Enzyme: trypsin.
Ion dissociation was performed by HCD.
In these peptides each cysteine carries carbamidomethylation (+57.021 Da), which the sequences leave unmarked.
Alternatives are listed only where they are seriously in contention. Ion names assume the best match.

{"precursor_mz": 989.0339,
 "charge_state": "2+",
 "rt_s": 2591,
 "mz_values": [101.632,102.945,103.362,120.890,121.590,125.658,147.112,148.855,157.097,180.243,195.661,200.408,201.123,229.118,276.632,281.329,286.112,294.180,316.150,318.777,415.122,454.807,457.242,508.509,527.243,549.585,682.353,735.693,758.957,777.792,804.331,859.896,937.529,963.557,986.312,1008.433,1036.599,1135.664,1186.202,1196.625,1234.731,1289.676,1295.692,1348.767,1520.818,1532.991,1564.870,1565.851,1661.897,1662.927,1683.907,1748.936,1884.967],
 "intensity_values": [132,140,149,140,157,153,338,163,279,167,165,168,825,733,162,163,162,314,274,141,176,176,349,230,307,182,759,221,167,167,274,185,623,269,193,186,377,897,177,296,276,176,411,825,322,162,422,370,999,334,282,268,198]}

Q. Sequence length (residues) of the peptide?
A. It contains 17 residues.

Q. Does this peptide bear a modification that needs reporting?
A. None.

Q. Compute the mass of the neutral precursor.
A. 1976.053 Da, from (m/z − 1.00728) × 2.

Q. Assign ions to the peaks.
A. 147.112 (y1 +K) | 294.180 (y2 +F) | 457.242 (y3 +Y) | 682.353 (y5 +PQ) | 937.529 (y7 +RV) | 1036.599 (y8 +V) | 1135.664 (y9 +V) | 1234.731 (y10 +V) | 1348.767 (y11 +N) | 1564.870 (y13 +SE) | 1661.897 (y14 +P) | 1748.936 (y15 +S) | 229.118 (b2 +DI) | 316.150 (b3 +S) | 1196.625 (b11) | 1295.692 (b12 +V) | 1520.818 (b14 +PQ) | 201.123 (a2) | 527.243 (int(PSENV))

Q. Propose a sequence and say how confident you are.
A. DISPSENVVVRVPQYFK
Posterior probability: 0.99

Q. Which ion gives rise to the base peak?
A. The peak at m/z 1661.897 is assigned to y14, which represents the last 14 residues (PSENVVVRVPQYFK), charge 1+.

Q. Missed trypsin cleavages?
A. 1, located after R11.

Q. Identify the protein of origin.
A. Phosphate-regulating neutral endopeptidase PHEX (PHEX, P78562), residues 332 to 348.